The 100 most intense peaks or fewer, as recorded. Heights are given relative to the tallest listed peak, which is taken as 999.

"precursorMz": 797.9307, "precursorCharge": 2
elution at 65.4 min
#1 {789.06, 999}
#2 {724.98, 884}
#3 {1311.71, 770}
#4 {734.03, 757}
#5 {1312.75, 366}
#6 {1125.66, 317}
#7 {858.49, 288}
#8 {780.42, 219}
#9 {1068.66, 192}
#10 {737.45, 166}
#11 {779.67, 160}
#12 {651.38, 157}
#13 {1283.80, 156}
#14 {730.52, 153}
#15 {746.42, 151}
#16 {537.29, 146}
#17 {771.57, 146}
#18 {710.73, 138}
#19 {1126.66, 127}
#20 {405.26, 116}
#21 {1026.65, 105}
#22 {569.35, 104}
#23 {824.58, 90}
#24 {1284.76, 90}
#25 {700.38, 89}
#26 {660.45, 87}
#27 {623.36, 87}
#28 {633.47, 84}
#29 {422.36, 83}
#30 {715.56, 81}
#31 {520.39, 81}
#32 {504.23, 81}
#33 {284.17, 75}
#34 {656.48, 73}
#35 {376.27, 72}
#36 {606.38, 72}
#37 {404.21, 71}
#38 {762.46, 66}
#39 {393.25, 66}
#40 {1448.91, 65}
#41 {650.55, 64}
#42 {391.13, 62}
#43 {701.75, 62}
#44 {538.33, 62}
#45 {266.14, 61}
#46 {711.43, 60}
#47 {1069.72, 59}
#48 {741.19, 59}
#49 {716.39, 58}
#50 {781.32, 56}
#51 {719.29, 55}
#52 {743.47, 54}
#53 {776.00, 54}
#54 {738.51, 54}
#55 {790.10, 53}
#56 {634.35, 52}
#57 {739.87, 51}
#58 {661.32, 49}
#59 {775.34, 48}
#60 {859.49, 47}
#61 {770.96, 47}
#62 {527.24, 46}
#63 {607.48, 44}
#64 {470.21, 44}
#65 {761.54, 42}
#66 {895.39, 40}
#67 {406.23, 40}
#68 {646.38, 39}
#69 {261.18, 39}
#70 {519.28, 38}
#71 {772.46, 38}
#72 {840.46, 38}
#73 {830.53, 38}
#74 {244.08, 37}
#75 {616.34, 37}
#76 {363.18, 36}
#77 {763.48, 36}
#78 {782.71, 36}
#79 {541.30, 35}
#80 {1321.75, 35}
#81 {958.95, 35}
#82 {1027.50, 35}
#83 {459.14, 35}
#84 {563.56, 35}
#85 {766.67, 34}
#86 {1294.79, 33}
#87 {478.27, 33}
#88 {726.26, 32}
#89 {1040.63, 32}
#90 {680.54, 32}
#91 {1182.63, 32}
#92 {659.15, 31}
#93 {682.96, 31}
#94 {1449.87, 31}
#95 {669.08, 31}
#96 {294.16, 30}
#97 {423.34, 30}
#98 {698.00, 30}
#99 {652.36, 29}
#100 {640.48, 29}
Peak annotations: {"284.17": "y2+ +HK", "470.21": "y3+ +W", "527.24": "y4+ +G", "640.48": "y5+ +L", "737.45": "y6+ +P", "824.58": "y7+ +S", "1026.65": "y9+ +MA", "569.35": "b5+", "700.38": "b6+ +M", "771.57": "b7+ +A", "858.49": "b8+ +S", "1068.66": "b10+ +PL", "1125.66": "b11+ +G", "1311.71": "b12+ +W", "1448.91": "b13+ +H", "724.98": "b13++", "623.36": "y5-NH3+", "1321.75": "y12-H2O+", "422.36": "b4-H2O+", "840.46": "b8-H2O+", "1294.79": "b12-NH3+", "541.30": "a5+", "743.47": "a7+", "830.53": "a8+", "1040.63": "a10+", "789.06": "p-H2O++", "738.51": "y6+ M+1", "772.46": "b7+ M+1", "859.49": "b8+ M+1", "1027.50": "y9+ M+1", "1069.72": "b10+ M+1", "1126.66": "b11+ M+1", "1312.75": "b12+ M+1", "1449.87": "b13+ M+1"}
Interpretation: RVAIEMASPLGWHK
Confidence: firm
Chemical formula: C72H115N21O18S | Calculated mass: 1593.8450 Da | Intensity explained: 53% | Cleavages seen: 9 of 13 | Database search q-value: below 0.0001 | Protein: Transketolase (tkt, P66962) | Species: Staphylococcus aureus | Observed mass: 1593.847 Da | Order taken from the database: R1-E5

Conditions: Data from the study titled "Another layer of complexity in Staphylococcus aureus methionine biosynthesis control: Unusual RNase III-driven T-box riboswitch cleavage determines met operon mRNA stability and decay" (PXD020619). The sample was sourced from Staphylococcus aureus subsp. aureus str. Newman. Sample conditions: strain: Newman; material: cells; medium: chemically defined medium without methionine; treatment: methionine addition after methionine deprivation; dose: 10 mM methionine; time: 60 min after methionine addition; method: Orbitrap Elite, label-free. Proteins were subjected to digestion with trypsin. These are CID spectra. The fragment scans are low resolution (about ±0.5 m/z).